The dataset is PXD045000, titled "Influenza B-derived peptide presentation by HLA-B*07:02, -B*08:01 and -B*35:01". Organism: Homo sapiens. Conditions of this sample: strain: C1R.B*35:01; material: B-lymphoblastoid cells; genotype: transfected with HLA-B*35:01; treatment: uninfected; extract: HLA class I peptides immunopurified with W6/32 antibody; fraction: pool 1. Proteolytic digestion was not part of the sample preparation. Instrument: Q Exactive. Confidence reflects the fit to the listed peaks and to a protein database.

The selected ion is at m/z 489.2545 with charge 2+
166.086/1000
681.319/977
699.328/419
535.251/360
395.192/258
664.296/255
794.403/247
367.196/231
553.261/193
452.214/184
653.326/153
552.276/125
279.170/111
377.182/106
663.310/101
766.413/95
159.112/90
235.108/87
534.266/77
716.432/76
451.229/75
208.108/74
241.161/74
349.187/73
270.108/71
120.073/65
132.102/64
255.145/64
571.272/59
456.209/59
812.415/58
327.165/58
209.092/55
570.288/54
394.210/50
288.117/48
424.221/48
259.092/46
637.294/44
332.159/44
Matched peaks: {"166.09": "y1 +F", "279.17": "y2 +I", "570.29": "b6", "699.33": "b7 +E", "812.42": "b8 +I", "208.11": "b2-H2O", "209.09": "b2-NH3", "394.21": "b4-H2O", "395.19": "b4-NH3", "451.23": "b5-H2O", "452.21": "b5-NH3", "552.28": "b6-H2O", "553.26": "b6-NH3", "681.32": "b7-H2O", "794.40": "b8-H2O", "270.11": "internal GTE-H2O", "288.12": "internal GTE", "571.27": "internal PSVGTE"}
Sequence: QPSVGTEIF (0.90)
Theoretical neutral mass: 976.4866 Da | Precursor error: +8.1 ppm | Intensity explained: 64% | Bonds covered: 3 of 8 | Protein's organism: Homo sapiens | Neutral mass: 976.494 Da | Stretches of unproven order: Q1-T6